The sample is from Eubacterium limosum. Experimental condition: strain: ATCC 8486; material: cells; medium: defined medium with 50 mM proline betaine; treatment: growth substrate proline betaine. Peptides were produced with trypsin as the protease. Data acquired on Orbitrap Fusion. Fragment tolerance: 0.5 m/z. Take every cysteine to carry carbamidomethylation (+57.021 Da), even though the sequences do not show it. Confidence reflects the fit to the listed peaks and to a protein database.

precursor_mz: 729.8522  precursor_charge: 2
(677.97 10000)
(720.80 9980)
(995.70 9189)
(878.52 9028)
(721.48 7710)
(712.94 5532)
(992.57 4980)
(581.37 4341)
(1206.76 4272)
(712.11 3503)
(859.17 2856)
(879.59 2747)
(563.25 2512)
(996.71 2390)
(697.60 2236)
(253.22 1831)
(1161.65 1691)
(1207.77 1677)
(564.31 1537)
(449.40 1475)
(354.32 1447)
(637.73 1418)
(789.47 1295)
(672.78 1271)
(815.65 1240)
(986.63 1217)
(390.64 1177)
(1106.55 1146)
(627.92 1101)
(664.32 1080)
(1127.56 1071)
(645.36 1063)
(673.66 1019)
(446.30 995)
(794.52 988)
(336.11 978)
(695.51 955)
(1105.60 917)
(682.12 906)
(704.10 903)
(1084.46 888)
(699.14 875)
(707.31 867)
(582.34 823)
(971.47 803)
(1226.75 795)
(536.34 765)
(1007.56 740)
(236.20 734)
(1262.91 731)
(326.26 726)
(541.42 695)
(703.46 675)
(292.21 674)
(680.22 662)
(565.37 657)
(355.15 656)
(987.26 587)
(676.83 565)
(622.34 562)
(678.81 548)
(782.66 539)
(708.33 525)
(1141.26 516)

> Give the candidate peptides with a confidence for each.
DHTLNPSEINYR
Reliability: 99%

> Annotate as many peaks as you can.
b2-NH3+	236.20
b2+	253.22
a3+	326.26
b3+	354.32
b4-H2O+	449.40
b5-H2O+	563.25
y4+	565.37
b5+	581.37
b5+ iso1	582.34
p-H2O++	720.80
y7+	878.52
y7+ iso1	879.59
y8+	992.57
b9+	1007.56
y9+	1105.60
y10+	1206.76
y10+ iso1	1207.77

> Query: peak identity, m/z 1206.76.
m/z 1206.76: y10+, the last 10 residues (TLNPSEINYR), charge 1+.

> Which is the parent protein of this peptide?
S-methyl-5'-thioadenosine phosphorylase (mtnP, A0ABT5UPR3), residues 58 to 69.

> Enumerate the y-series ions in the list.
y4, y7, y8, y9 and y10.